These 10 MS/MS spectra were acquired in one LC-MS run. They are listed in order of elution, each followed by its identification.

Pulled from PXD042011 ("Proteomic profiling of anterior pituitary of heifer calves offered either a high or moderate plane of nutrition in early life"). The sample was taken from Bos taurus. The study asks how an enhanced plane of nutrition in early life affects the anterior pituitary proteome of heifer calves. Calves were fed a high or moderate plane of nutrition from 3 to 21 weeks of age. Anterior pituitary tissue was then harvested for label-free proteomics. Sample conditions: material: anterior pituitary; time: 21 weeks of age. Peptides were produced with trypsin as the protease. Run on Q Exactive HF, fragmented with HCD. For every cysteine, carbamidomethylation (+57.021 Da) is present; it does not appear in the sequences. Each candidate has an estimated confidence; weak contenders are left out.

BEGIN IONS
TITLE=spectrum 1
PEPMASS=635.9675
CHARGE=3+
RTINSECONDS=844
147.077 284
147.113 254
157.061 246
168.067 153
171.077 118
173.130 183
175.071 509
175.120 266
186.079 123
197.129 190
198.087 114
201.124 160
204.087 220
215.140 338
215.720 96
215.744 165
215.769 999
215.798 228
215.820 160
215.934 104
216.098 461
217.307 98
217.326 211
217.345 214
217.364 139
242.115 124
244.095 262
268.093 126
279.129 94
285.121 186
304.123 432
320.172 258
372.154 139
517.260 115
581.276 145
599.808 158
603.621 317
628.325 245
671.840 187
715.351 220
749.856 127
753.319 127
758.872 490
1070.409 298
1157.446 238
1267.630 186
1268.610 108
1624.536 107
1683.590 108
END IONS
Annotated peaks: y1 +R (175.120); y11^2 (599.808); y12^2 +G (628.325); y13^2 +S (671.840); y14^2 +S (715.351); y15^2 +S (758.872); b2 +SS (175.071); y15-H2O^2 (749.856); b2-H2O (157.061); b3-H2O (244.095); b4-H2O (372.154); a2 (147.077); internal SGP (242.115)
Candidate: SSSQSSSGPSSPDTVSRPR - 90%
Monoisotopic mass: 1904.8824 Da; Backbone bonds with an ion: 7 of 18; Protein: Leucine-rich repeat and calponin homology domain-containing protein 4 (LRCH4, A0AAA9SFQ4); Protein's organism: Bos taurus

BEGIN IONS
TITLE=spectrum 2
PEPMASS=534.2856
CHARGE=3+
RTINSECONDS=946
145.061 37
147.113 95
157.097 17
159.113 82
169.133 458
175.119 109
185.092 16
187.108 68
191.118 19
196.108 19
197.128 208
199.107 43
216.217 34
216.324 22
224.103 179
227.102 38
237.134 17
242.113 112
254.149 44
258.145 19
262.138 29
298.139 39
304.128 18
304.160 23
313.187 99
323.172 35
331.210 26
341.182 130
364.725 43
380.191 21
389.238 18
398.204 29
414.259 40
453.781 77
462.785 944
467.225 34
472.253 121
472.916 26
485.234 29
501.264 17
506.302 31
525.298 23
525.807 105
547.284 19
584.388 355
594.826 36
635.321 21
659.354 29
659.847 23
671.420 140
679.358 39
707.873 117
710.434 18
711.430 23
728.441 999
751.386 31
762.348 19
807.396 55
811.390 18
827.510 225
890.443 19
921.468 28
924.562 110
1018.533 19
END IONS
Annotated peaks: y1 +K (147.113); y2 +D (262.138); y6 (762.348); y7 +K (890.443); y8 +K (1018.533); y10^2 +AV (594.826); y11^2 +E (659.354); y12^2 +P (707.873); y12^3 (472.253); y13^2 +S (751.386); b2 +VS (187.108); y8-NH3^2 (501.264); a2 (159.113)
Candidate: VSPEAVKKEEELDK - 90%
Monoisotopic mass: 1599.8356 Da; Backbone bonds with an ion: 9 of 13; Protein: Protein phosphatase 1A (PPM1A, O62829); Protein's organism: Bos taurus
Another precursor seems to contribute: GSPVGSPALKR/2 at m/z 534.81, with b2 (145.061); y1 (175.119); b3 (242.113); b4 (341.182); b5 (398.204); b6 (485.234); y5 (584.388); y6 (671.420); y7 (728.441); y8 (827.510); y9 (924.562)

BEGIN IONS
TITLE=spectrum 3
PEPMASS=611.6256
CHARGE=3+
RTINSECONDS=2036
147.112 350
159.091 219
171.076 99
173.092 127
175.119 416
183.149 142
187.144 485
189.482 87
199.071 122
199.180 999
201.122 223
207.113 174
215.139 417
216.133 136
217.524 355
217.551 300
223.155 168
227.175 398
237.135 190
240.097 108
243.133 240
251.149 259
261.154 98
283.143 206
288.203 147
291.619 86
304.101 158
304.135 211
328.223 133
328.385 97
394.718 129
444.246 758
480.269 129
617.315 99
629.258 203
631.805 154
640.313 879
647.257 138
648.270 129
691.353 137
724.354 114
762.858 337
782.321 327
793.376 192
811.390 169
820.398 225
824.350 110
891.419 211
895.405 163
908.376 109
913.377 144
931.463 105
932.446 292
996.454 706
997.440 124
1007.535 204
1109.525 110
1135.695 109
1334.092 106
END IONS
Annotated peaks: y1 +K (147.112); y5 (691.353); y6 +E (820.398); y7 +A (891.419); b2 +HL (251.149); b7 (724.354); b8 +S (811.390); b8-H2O (793.376); a2 (223.155)
Candidate: HLEVSSASMAEDLCRK - 90%
Monoisotopic mass: 1831.8557 Da; Backbone bonds with an ion: 7 of 15; Protein: GRIP1 associated protein 1 (GRIPAP1, A0A3Q1N3E6); Protein's organism: Bos taurus

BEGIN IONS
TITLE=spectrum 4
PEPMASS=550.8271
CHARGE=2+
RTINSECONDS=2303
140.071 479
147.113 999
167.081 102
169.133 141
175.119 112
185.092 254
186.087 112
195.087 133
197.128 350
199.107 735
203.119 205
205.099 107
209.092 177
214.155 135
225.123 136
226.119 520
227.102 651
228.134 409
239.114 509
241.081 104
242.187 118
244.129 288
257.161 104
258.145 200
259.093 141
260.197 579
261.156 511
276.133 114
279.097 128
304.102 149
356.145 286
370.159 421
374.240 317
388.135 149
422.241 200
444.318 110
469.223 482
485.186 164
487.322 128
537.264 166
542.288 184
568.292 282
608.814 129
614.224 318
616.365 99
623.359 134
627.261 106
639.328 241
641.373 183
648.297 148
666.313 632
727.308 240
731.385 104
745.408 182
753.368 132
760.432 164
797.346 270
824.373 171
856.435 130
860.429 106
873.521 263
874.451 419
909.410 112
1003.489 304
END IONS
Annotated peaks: y1 +K (147.113); y6 (760.432); y7 +I (873.521); b2 +VQ (228.134)
Candidate: VQILEGWKK - 90%
Monoisotopic mass: 1099.6390 Da; Backbone bonds with an ion: 3 of 8; Protein: NAD(P)H dehydrogenase [quinone] 1 (NQO1, A0AAA9TJ11); Protein's organism: Bos taurus
Another precursor seems to contribute: THMVVANTMEDFQK/3 at m/z 550.93, with b2 (239.114); y3 (422.241); b4 (469.223); y4 (537.264); b5 (568.292); b6 (639.328); y5 (666.313); b7 (753.368); y6 (797.346)

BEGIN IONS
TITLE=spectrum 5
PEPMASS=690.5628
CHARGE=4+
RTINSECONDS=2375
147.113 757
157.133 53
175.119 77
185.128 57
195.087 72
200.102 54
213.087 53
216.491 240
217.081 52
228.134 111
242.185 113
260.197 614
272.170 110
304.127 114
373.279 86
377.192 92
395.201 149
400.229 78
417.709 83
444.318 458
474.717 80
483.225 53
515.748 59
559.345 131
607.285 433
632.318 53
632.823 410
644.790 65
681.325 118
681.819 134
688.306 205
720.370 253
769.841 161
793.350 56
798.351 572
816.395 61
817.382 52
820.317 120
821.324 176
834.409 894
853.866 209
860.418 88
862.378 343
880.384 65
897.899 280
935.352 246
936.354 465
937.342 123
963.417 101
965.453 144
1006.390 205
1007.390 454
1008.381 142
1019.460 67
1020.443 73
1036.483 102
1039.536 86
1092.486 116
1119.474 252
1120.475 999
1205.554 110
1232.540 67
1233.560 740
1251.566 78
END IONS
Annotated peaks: y1 +R (175.119); y4 +GPA (400.229); y9^2 (515.748); y11^2 +EE (644.790); y12^2 +S (688.306); y13^2 +Y (769.841); y14^2 +G (798.351); y15^2 +Q (862.378); y16^2 +A (897.899); y17^2 +M (963.417); y18^2 +N (1020.443); b2 +HG (195.087); b4 +LS (395.201); b6 +PD (607.285); b7 +L (720.370); b8 +N (834.409); b8^2 (417.709); b9 +M (965.453); b9^2 (483.225); b10 +A (1036.483); y15-NH3^2 (853.866); b4-H2O (377.192); b8-H2O (816.395); b8-NH3 (817.382); b9-NH3^2 (474.717); b10-NH3 (1019.460)
Candidate: HGLSPDLNMAQGYSEESEEERGPAR - 99%
Monoisotopic mass: 2758.2253 Da; Backbone bonds with an ion: 14 of 24; Protein: Secretogranin-1 (CHGB, A0A140T885); Protein's organism: Bos taurus

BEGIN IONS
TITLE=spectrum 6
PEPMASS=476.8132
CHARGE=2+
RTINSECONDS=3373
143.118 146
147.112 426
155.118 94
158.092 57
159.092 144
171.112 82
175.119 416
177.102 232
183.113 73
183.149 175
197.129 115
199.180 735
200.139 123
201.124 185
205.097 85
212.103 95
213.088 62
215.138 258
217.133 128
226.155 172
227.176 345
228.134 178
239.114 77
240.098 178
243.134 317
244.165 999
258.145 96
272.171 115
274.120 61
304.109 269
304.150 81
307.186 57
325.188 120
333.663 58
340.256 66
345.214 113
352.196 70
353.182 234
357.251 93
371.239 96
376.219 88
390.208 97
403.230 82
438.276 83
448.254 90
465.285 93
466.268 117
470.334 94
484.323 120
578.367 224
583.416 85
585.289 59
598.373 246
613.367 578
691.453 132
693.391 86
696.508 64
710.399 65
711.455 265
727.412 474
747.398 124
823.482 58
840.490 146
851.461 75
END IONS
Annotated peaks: y1 +K (147.112); y2 +P (244.165); y3 +I (357.251); y4 +L (470.334); y5 +L (583.416); y6 +L (696.508); y2-H2O (226.155); b2-H2O (239.114); b2-NH3 (240.098); b3-H2O (352.196); b3-NH3 (353.182); b4-H2O (465.285); b4-NH3 (466.268); b5-H2O (578.367); b6-H2O (691.453)
Candidate: QQLLLIPK - 99%
Monoisotopic mass: 951.6117 Da; Backbone bonds with an ion: 6 of 7; Protein: Conserved oligomeric Golgi complex subunit 7 (COG7, A2VDR8); Protein's organism: Bos taurus

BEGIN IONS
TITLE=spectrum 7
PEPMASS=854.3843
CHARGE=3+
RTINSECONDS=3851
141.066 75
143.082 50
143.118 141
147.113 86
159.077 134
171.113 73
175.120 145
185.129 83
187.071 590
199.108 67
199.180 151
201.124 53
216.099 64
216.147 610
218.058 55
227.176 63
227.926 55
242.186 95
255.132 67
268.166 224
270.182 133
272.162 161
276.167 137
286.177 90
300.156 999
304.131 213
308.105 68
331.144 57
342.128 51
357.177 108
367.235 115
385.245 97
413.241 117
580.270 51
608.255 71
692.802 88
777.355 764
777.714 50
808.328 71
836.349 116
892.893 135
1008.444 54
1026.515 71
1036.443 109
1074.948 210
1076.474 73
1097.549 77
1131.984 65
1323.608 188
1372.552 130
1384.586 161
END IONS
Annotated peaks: y1 +R (175.120); y2 +T (276.167); y10 (1036.443); y13 +PNH (1384.586); y13^2 (692.802); y20^2 (1074.948); b2 +GE (187.071); b3 +L (300.156); b4 +L (413.241); b7 +GCF (777.355); b17^2 (892.893); a2 (159.077); a3 (272.162); a4 (385.245); internal LG-CO (143.118); internal LG (171.113); internal LL-CO (199.180); internal GC (218.058); internal LL (227.176); internal CF (308.105); internal LGC (331.144)
Candidate: GELLGCFGLTEPNHGSDPSGMETR - 90%
Monoisotopic mass: 2560.1322 Da; Backbone bonds with an ion: 9 of 23; Protein: Glutaryl-CoA dehydrogenase, mitochondrial (GCDH, Q2KHZ9); Protein's organism: Bos taurus

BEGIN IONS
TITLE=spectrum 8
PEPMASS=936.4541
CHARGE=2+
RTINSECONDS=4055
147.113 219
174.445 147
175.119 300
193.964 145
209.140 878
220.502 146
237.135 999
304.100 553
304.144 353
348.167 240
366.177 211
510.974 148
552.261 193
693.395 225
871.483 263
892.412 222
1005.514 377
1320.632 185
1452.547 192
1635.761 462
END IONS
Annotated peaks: y1 +R (175.119); y9 (1005.514); y14 (1635.761); b2 +HV (237.135); b3 +E (366.177); b4 +W (552.261); b3-H2O (348.167); a2 (209.140)
Candidate: HVEWESVLTNTAGCLR - 90%
Monoisotopic mass: 1870.8996 Da; Backbone bonds with an ion: 5 of 15; Protein: Catenin delta 1 (CTNND1, A0ABI0NUK1); Protein's organism: Bos taurus

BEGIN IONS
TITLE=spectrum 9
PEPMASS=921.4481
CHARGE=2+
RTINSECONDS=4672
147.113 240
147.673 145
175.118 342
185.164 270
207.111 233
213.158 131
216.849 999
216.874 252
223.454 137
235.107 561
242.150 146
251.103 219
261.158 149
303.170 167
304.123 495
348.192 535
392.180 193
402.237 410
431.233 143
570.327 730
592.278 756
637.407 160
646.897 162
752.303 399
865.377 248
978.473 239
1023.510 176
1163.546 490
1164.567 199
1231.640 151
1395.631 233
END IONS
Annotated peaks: y1 +K (147.113); y5 (592.278); y6 +C (752.303); y7 +L (865.377); y8 +L (978.473); y10 +GQ (1163.546); y12 +TM (1395.631); b2 +AY (235.107); b3 +I (348.192); a2 (207.111); internal IV-CO (185.164); internal IV (213.158); internal QL (242.150)
Candidate: AYIVTMGQLLCPTCSK - 99%
Monoisotopic mass: 1840.8885 Da; Backbone bonds with an ion: 9 of 15; Protein: LIM and cysteine-rich domains protein 1 (LMCD1, Q17QE2); Protein's organism: Bos taurus

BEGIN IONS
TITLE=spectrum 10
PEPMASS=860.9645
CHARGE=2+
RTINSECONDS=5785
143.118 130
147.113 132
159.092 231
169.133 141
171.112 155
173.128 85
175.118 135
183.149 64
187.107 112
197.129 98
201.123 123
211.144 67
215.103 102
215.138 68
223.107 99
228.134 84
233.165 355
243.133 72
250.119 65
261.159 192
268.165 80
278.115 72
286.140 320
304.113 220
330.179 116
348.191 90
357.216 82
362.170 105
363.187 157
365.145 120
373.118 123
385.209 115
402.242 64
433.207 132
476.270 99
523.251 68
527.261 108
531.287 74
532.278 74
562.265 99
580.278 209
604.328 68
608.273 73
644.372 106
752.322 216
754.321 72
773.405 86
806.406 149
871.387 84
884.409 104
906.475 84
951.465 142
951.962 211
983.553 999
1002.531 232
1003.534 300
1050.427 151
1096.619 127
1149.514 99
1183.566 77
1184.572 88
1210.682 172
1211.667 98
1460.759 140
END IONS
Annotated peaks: y1 +R (175.118); y3 +NL (402.242); y4 +E (531.287); y5 +L (644.372); y6 +E (773.405); y8 +PL (983.553); y9 +L (1096.619); y10 +N (1210.682); y12 +SY (1460.759); b2 +FL (261.159); b3 +S (348.191); b3-H2O (330.179); b5-NH3 (608.273); a2 (233.165); internal SYN (365.145)
Candidate: FLSYNLPLELENLR - 99%
Monoisotopic mass: 1719.9196 Da; Backbone bonds with an ion: 10 of 13; Protein: Ethanolamine kinase (CHKA, A0A3Q1LRY5); Protein's organism: Bos taurus